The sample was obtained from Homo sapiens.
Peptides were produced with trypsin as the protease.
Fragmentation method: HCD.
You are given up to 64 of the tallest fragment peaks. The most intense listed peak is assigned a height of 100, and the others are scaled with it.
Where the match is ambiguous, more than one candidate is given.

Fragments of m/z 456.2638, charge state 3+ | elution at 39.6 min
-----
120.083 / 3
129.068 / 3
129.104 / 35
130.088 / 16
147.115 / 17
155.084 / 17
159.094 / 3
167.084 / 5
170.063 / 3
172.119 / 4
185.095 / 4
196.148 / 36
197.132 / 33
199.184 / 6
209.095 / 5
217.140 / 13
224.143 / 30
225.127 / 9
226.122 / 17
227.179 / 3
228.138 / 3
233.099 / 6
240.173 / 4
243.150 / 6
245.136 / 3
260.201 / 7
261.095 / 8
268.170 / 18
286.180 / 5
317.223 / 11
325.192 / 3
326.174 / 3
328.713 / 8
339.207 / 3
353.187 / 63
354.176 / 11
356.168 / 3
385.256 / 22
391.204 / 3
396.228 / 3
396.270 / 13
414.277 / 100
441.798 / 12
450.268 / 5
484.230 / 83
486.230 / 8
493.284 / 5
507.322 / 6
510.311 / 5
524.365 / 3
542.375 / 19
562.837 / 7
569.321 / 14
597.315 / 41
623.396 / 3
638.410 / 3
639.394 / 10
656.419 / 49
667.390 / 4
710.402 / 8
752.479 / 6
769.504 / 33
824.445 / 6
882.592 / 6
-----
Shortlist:
1) [-17.0265]-QLEMILNKPGLK (confidence 0.99)
Elemental formula: C62H107N15O17S
Precursor mass error: +0.4 ppm
Explained intensity: 56%
Stretches of unproven order: Q1-L2
Ions assigned: 129.104 = y1-H2O | 130.088 = y1-NH3 | 147.115 = y1 | 155.084 = int. PG | 197.132 = a2 | 199.184 = int. IL-CO | 217.140 = int. MI-CO | 225.127 = b2 | 227.179 = int. IL | 228.138 = int. LN | 233.099 = int. EM-CO | 243.150 = int. NK | 245.136 = int. MI | 260.201 = y2 | 261.095 = int. EM | 268.170 = int. PGL | 317.223 = y3 | 326.174 = a3 | 328.713 = y6 2+ | 354.176 = b3 | 385.256 = y7 2+ | 414.277 = y4 | 441.798 = y8 2+ | 450.268 = prec-H2O 3+ | 507.322 = y9 2+ | 542.375 = y5 | 562.837 = y10-H2O 2+ | 639.394 = y6-NH3 | 656.419 = y6 | 752.479 = y7-NH3 | 769.504 = y7 | 882.592 = y8